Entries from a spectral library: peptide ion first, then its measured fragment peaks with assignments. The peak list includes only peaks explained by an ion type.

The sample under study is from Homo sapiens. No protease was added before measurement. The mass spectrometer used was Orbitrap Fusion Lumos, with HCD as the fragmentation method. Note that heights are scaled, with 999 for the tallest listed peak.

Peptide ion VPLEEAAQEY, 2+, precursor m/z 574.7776
136.076|566(Y immonium) 182.081|999(y1) 183.149|50(PL-CO internal) 197.129|69(b2) 200.103|62(AQ internal) 211.144|62(PL internal)
258.108|113(QE internal) 293.113|793(y2-H2O) 311.124|57(y2) 312.118|51(EEA-H2O internal) 330.129|50(EEA internal) 340.187|220(PLE internal)
421.172|70(y3-H2O) 439.255|122(b4) 469.229|275(PLEE internal) 540.266|281(PLEEA internal) 568.298|213(b5) 611.300|389(PLEEAA internal)
639.335|554(b6) 682.377|140(a7) 710.372|529(b7) 838.431|406(b8) 950.450|100(b9-NH3) 967.476|159(b9)
Assignment confidence: very high

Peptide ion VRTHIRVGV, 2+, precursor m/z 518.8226
110.071|101(H immonium) 239.150|117(b2-NH3) 256.177|60(b2) 373.725|151(b6-NH3++) 382.237|142(b6++) 451.768|81(b8-NH3++)
460.779|80(y8-NH3++) 469.289|999(y8++) 509.820|143(parent-H2O++) 510.314|389(parent-NH3++) 680.420|60(y6) 781.468|254(y7)
Assignment confidence: very high

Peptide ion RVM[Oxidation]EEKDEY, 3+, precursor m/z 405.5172
136.076|999(Y immonium) 182.081|292(y1) 202.110|156(b3++) 228.182|157(a2) 256.177|393(b2) 403.213|178(b3)
443.708|132(b7-H2O++) 452.713|171(b7++) 504.259|97(a4) 532.253|120(b4) 661.296|215(b5)
Assignment confidence: very high

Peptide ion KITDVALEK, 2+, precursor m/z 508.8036
129.102|714(y1-H2O) 130.086|67(y1-NH3) 147.113|136(y1) 214.192|28(a2) 224.176|37(b2-H2O) 225.160|44(b2-NH3)
242.186|65(b2) 258.145|77(y2-H2O) 276.155|88(y2) 387.187|78(TDVA internal) 389.241|72(y3) 458.262|43(b4)
460.277|66(y4) 499.799|39(parent-H2O++) 500.293|255(parent-NH3++) 559.345|142(y5) 628.367|65(b6) 674.373|108(y6)
741.451|81(b7) 757.414|41(y7-H2O) 775.420|999(y7) 870.495|74(b8) 888.504|486(y8)
Assignment confidence: very high